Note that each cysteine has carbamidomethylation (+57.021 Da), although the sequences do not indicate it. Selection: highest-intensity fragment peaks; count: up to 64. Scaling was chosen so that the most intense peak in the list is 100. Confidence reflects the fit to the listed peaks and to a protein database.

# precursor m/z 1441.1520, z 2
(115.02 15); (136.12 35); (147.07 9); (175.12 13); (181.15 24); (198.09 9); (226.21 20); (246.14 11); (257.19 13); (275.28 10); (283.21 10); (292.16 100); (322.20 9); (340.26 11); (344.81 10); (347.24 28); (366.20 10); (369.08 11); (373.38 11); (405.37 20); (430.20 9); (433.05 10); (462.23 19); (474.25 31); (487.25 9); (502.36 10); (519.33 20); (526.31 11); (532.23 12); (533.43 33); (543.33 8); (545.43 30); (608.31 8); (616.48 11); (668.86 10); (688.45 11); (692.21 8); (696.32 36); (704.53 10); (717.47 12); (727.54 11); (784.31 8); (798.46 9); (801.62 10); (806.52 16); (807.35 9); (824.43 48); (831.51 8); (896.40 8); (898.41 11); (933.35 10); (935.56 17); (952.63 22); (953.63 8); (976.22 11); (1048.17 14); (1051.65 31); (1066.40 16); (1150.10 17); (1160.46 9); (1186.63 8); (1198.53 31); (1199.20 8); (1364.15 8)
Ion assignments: y1 = 147.07 | y2 = 246.14 | b2-NH3 = 275.28 | b2 = 292.16 | y3 = 347.24 | b3 = 405.37 | y4 = 462.23 | b4-NH3 = 502.36 | b4 = 519.33 | y5 = 533.43 | b5 = 616.48 | y6 = 696.32 | b6-NH3 = 727.54 | b7-NH3 = 784.31 | b7 = 801.62 | y7-H2O = 806.52 | y7-H2O M+1 = 807.35 | y7 = 824.43 | y8-NH3 = 935.56 | y8 = 952.63 | y8 M+1 = 953.63 | y9 = 1051.65 | y10 = 1198.53
Ranked matches:
1. YQINPQGMDTSSM[+15.9949]DVFVQQYADTVK | 60%
2. YQINPQGM[+15.9949]DTSSMDVFVQQYADTVK | 40%
The peaks do not settle the modification site.
Precursor neutral mass: 2880.289 Da

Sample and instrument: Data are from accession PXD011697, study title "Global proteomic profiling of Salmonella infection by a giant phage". Recorded for this sample: organism: Salmonella enterica serovar Typhimurium; material: cells; medium: M9CA medium with glucose. Protein digestion was performed with trypsin. Instrument of acquisition: Orbitrap Fusion Lumos. Fragment masses are of low resolution, good to about 0.5 m/z.